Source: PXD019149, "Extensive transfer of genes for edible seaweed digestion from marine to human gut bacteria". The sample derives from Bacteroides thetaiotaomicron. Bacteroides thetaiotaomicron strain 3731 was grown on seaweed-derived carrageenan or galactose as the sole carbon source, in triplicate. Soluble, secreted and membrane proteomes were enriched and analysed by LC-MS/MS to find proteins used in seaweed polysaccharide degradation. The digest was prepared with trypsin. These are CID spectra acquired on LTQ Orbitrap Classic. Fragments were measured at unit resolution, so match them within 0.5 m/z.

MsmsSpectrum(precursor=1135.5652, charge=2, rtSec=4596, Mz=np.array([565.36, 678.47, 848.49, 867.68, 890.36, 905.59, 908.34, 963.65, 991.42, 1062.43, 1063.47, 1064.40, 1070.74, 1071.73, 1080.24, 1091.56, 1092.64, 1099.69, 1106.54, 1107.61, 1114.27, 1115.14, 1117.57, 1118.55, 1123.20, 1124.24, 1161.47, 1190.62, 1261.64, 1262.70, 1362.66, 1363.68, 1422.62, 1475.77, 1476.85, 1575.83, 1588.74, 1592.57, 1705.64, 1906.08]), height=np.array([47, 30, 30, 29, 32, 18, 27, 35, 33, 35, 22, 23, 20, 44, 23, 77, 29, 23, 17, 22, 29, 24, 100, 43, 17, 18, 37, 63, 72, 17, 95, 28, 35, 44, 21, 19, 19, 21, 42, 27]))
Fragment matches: 565.36 [y5] | 678.47 [y6] | 848.49 [y8] | 963.65 [y9] | 1091.56 [y10] | 1190.62 [y11] | 1261.64 [y12] | 1362.66 [y13] | 1475.77 [y14] | 1588.74 [y15] | 908.34 [b8] | 1422.62 [b13] | 1592.57 [b15] | 1705.64 [b16] | 1906.08 [b18] | 890.36 [b8-H2O] | 991.42 [b9-H2O] | 1062.43 [b10-H2O] | 1575.83 [b15-NH3] | 1092.64 [y10 M+1] | 1262.70 [y12 M+1] | 1363.68 [y13 M+1] | 1476.85 [y14 M+1]
Possible peptides:
* TYDSSQLLTAVQDGLIAEMSK (99%)
Molecular formula: C97H160N24O36S; Calculated monoisotopic mass: 2269.1148 Da; Error: +0.5 ppm; Matched intensity: 63%; Bonds covered: 11 of 20; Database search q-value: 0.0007; Observed mass: 2269.116 Da; Residues whose order the peaks leave open: T1-Q6, G14-L15, A17-E18, M19-K21